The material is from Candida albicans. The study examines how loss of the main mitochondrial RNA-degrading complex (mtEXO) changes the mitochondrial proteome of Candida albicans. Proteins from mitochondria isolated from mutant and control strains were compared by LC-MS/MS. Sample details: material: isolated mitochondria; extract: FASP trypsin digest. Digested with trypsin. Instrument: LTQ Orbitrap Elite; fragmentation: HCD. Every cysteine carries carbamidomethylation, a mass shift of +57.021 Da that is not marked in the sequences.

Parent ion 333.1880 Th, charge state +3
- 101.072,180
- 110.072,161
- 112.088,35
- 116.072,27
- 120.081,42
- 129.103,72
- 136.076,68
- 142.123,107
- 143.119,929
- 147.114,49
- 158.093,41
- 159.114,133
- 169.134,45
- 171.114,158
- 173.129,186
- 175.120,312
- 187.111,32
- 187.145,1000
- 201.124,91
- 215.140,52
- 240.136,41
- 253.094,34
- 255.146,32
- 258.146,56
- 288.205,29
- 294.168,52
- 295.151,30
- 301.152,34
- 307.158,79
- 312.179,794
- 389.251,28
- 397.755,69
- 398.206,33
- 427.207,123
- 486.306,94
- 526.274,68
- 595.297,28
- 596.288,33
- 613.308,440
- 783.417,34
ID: TIGISVDHR
Certainty: confident, 99%
Competing matches: none
Mods: none; Monoisotopic mass: 996.5352 Da; Share of listed intensity explained: 84%; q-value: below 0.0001; Protein match: Large ribosomal subunit protein eL13 (RPL13, O59931); Location: 92-100; Measured neutral mass: 996.542 Da; Order not fixed by the main ion series: T1-I2, G3-I4
Assignments:
- 110.072: Imm-H
- 112.088: Imm-R-17
- 143.119: IG-28 internal
- 158.093: y1-17
- 159.114: SV-28 internal
- 171.114: IG internal
- 173.129: IS-28 internal
- 175.120: y1
- 187.111: SV internal
- 187.145: a2
- 201.124: IS internal
- 215.140: b2
- 240.136: GIS-18 internal
- 253.094: DH internal
- 258.146: GIS internal
- 294.168: y2-18
- 295.151: y2-17
- 307.158: y5^2
- 312.179: y2
- 427.207: y3
- 526.274: y4
- 595.297: y5-18
- 613.308: y5
- 783.417: y7